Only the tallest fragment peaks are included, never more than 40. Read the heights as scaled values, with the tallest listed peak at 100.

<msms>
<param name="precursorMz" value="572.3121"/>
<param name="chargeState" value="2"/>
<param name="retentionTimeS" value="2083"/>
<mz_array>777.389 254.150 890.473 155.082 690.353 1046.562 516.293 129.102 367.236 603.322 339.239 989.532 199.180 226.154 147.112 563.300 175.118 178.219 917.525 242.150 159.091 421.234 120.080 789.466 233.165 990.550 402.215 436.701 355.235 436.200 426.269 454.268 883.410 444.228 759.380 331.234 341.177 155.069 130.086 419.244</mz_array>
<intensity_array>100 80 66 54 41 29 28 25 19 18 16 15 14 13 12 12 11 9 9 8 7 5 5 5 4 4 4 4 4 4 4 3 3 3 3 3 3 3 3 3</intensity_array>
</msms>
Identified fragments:
175.118	y1 +R
419.244	y3 +PF
516.293	y4 +P
603.322	y5 +S
690.353	y6 +S
777.389	y7 +S
890.473	y8 +L
989.532	y9 +V
1046.562	y10 +G
155.082	b2 +PG
254.150	b3 +V
367.236	b4 +L
454.268	b5 +S
402.215	y3-NH3
759.380	y7-H2O
226.154	a3
339.239	a4
426.269	a5
563.300	precursor-H2O(2+)
120.080	imm. F
Top hit: PGVLSSSPPFR (confidence 0.99)
PTMs: none; Molecular formula: C52H82N14O15; Monoisotopic mass: 1142.6084 Da; Intensity explained: 80%; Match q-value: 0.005; Observed mass: 1142.610 Da; Stretches of unproven order: P9-F10

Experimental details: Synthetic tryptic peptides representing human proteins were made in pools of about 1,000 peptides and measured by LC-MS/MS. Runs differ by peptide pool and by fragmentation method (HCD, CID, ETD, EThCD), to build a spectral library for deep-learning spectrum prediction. Conditions of this sample: run type: standard; material: synthetic tryptic peptide pool. Data were collected with HCD fragmentation on Orbitrap Fusion ETD. Sample: chemically synthesised peptides.